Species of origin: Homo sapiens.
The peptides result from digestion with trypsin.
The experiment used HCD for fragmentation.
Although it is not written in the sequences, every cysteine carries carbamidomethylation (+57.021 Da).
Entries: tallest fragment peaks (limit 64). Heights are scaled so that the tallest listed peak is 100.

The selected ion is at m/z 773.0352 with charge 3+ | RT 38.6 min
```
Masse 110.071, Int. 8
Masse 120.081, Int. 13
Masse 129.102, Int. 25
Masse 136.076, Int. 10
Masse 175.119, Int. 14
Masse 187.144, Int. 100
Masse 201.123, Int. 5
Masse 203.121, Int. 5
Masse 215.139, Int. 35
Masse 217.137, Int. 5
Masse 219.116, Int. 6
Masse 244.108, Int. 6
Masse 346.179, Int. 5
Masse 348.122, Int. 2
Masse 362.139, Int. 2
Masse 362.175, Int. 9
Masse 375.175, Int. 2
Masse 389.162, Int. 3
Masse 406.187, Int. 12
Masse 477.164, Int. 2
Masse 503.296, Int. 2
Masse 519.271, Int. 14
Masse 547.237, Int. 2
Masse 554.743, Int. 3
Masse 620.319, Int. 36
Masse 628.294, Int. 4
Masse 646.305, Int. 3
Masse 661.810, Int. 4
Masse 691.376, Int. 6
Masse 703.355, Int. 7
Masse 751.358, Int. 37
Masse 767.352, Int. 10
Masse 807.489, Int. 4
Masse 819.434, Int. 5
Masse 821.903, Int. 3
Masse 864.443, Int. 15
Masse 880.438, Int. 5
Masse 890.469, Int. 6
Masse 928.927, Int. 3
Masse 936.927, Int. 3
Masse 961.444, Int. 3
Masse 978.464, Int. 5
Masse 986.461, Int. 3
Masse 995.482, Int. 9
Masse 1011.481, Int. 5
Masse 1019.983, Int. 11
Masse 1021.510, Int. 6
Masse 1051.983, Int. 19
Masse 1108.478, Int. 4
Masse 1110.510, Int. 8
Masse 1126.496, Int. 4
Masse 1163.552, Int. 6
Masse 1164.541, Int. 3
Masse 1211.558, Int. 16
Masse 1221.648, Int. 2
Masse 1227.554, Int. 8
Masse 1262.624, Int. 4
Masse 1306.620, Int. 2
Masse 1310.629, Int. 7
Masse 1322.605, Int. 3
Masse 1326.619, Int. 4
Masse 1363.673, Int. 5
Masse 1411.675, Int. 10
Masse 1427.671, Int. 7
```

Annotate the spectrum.
175.119: y1, 406.187: y3, 519.271: y4, 620.319: y5, 751.358: y6, 864.443: y7, 995.482: y8, 1110.510: y9, 1211.558: y10, 1310.629: y11, 1411.675: y12, 928.927: y16 2+, 978.464: y17 2+, 1051.983: y18 2+, 215.139: b2, 362.175: b3, 1322.605: b12, 661.810: b12 2+, 389.162: y3-NH3, 1019.983: y18-CH4SO 2+, 187.144: a2, 767.352: parent-NH3 3+, 201.123: int(TV), 346.179: int(LMT), 348.122: int(TDM), 362.139: int(M[Oxidation]VD), 477.164: int(M[Oxidation]VDD)

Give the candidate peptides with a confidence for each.
TIM[Oxidation]VDDSKTVTDMLMTICAR
Assignment confidence: high, 85%
Other contenders: TIMVDDSKTVTDM[Oxidation]LMTICAR (very low, 15%)
Same sequence; the site is what is uncertain.